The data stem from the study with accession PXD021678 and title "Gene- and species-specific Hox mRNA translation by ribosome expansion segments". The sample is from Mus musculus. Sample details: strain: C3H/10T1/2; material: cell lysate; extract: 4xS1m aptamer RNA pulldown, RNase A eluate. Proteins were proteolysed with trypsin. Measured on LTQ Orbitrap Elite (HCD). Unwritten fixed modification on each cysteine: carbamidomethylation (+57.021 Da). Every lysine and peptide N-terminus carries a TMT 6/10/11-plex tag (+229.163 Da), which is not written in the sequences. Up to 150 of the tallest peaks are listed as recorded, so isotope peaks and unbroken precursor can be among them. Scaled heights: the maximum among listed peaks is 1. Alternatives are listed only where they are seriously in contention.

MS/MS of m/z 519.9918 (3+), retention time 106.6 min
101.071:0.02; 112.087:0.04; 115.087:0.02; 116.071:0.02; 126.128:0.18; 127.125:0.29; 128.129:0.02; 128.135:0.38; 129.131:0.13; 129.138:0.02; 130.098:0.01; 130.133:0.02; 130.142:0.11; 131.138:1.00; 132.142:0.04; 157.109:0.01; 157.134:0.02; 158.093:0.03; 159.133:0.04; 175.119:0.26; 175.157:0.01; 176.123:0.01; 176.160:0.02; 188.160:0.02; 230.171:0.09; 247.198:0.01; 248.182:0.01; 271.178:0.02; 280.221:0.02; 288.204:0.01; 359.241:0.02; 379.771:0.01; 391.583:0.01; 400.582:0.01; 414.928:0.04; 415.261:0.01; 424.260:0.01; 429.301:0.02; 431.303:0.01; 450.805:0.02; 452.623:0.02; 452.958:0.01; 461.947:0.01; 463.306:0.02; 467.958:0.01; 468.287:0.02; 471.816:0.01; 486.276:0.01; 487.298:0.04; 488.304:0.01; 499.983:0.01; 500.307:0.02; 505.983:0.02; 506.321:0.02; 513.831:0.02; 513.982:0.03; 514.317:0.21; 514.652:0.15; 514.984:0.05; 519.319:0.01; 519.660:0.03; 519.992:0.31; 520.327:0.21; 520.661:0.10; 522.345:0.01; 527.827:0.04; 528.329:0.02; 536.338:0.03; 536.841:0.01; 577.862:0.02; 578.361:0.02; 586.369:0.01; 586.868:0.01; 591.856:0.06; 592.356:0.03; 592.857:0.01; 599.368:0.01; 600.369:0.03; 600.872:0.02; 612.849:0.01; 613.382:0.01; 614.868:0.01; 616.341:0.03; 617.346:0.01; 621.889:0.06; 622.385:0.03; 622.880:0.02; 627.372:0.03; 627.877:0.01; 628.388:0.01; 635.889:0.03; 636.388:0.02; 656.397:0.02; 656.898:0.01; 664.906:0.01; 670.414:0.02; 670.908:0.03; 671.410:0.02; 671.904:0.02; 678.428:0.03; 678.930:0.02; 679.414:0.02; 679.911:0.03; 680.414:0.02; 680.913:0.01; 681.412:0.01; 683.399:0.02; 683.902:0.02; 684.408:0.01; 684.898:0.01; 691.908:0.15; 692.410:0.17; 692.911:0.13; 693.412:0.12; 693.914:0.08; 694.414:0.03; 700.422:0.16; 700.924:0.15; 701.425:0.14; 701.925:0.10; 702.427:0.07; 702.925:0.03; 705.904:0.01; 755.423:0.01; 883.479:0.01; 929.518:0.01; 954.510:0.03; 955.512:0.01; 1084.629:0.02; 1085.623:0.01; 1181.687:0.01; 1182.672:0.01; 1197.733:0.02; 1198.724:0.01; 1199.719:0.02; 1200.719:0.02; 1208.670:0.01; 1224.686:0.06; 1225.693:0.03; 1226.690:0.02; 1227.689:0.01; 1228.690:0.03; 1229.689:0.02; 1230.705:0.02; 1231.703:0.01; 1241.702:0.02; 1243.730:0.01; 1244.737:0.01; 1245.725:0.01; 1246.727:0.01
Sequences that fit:
#1 KAQREQAIR	99%
PTMs: only the fixed ones
Elemental formula: C61[13C]8H122N20[15N]2O18
Theoretical neutral mass: 1556.9517 Da
Backbone bonds with an ion: 6 of 8
Protein: Large ribosomal subunit protein eL24 (Rpl24, Q8BP67)
Protein positions: 102-110
Taxon: Mus musculus
Precursor neutral mass: 1556.954 Da
Order taken from the database: A2-R4
Annotated peaks: 131.138: reporter, 128.135: reporter, 519.992: prec 3+, 127.125: reporter, 175.119: y1, 520.327: prec 3+ isotope, 514.317: prec-NH3 3+, 126.128: reporter, 514.652: prec-NH3 3+ isotope, 129.131: reporter, 130.142: reporter, 520.661: prec 3+ 2nd isotope, 230.171: tag ion, 591.856: b6-NH3 2+, 514.984: prec-NH3 3+ 2nd isotope, 527.827: b5-NH3 2+, 487.298: y4, 132.142: reporter isotope, 112.087: R-NH3 immonium, 600.369: b6 2+, 616.341: y5, 536.338: b5 2+, 635.889: b7 2+, 592.356: b6-NH3 2+ isotope, 158.093: y1-NH3, 513.982: prec-H2O 3+, 627.372: b7-NH3 2+, 954.510: y8-NH3, 600.872: b6 2+ isotope, 636.388: b7 2+ isotope, 130.133: reporter, 128.129: reporter, 528.329: b5-NH3 2+ isotope, 1199.719: b6, 359.241: y3, 129.138: reporter, 1200.719: b6 isotope, 271.178: y2-NH3, 101.071: Q immonium, 463.306: b4-NH3 2+, 627.877: b7-NH3 2+ isotope, 536.841: b5 2+ isotope, 755.423: y6-NH3, 488.304: y4 isotope, 883.479: y7-NH3, 176.123: y1 isotope, 486.276: y8 2+, 471.816: b4 2+, 617.346: y5 isotope, 592.857: b6-NH3 2+ 2nd isotope, 955.512: y8-NH3 isotope, 288.204: y2, 157.109: y1-H2O